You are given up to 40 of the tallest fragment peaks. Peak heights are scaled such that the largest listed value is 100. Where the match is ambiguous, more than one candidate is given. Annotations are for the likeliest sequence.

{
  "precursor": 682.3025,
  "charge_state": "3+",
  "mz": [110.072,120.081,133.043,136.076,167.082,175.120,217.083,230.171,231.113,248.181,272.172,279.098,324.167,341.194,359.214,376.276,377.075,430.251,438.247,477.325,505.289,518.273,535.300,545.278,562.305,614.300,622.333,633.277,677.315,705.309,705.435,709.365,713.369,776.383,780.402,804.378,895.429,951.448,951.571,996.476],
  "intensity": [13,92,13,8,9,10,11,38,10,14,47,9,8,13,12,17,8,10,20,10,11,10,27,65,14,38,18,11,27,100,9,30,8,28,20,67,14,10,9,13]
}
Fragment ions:
y1	175.120
y2	272.172
y5	633.277
b1	359.214
b2	430.251
b3	545.278
b4	705.309
b5	804.378
b6	951.448
y3-H3PO4	341.194
y4-H3PO4	438.247
y5-H3PO4	535.300
y6-H3PO4	622.333
y7-H3PO4	709.365
y8-H3PO4	780.402
y9-H3PO4	895.429
y10-H3PO4	996.476
a4	677.315
a5	776.383
internal-TD	217.083
imm(F)	120.081
imm(C(cam))	133.043
intact tag	230.171
Assignment: [+229.1629]-EADC[+57.0215]VFTDASSPPS[+79.9663]PR
Confidence: 99%
Other contenders: -
Mods: a TMT 6/10/11-plex tag on the N-terminus, carbamidomethylation on C4 and phosphorylation on S14; Mass error: +2.2 ppm; Intensity explained: 77%; Protein: Roundabout homolog 4 (Robo4, Q8C310); Protein positions: 934-949; Taxon: Mus musculus; Measured neutral mass: 2043.886 Da

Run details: Organism of origin: Mus musculus. Conditions of this sample: strain: C57BL/6J; material: pancreatic islets.